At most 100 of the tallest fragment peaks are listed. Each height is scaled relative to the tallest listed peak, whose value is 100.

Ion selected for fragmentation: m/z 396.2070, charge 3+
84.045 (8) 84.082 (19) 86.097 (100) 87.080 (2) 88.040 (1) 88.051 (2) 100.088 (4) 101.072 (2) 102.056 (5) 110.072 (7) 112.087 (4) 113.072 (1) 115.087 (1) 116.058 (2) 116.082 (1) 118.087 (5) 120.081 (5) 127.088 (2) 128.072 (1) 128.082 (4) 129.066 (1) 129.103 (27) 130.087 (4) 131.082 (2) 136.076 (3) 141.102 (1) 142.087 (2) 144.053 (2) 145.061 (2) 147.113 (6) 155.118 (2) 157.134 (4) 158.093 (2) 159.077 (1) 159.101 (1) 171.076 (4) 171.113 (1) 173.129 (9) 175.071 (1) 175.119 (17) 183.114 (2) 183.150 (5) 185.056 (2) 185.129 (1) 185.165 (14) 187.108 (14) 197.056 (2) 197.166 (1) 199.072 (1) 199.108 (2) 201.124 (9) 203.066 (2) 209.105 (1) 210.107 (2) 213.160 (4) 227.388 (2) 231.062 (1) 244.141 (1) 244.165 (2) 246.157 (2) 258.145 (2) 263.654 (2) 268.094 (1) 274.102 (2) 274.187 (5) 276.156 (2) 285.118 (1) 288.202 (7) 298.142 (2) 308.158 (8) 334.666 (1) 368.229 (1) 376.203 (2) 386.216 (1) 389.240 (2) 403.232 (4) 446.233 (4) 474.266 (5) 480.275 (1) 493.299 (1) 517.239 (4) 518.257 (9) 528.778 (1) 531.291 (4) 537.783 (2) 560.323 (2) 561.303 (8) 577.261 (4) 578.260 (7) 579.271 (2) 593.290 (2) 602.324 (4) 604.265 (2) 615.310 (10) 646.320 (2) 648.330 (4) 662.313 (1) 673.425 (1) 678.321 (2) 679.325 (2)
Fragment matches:
mz,ion
84.045,imm. E-H2O
84.082,imm. K-NH3
86.097,imm. L/I
88.040,imm. D
102.056,imm. E
112.087,imm. R-NH3
141.102,b3-H2O++
158.093,y1-NH3+
175.119,y1+
199.108,b4-NH3++
274.102,int. DGT
274.187,y2+
308.158,y5++
403.232,y3+
518.257,y4+
615.310,y5+
Best hit: KIGDGTPDEVR
Probability correct: 99%
Mods: none; Elemental formula: C49H83N15O19; Calculated monoisotopic mass: 1185.5990 Da; Matched intensity: 42%; Bond coverage: 5 of 10; Source protein: Amino acid/amide ABC transporter ATP-binding protein 1, HAAT family (Pden_0049, A1AY22); Protein's organism: Paracoccus denitrificans; Observed mass: 1185.599 Da; Residues the ladder does not order: K1-T6

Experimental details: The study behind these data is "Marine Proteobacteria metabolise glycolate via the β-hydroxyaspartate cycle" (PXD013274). The sample was obtained from Paracoccus denitrificans PD1222. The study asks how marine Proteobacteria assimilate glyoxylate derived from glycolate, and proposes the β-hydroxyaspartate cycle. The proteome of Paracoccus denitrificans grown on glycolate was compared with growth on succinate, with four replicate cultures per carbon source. Experimental condition: strain: PD1222; material: cells; time: mid-exponential phase; extract: SDS lysate, tryptic peptides (SP3). Enzyme: trypsin. Tandem mass spectra were obtained on Q Exactive.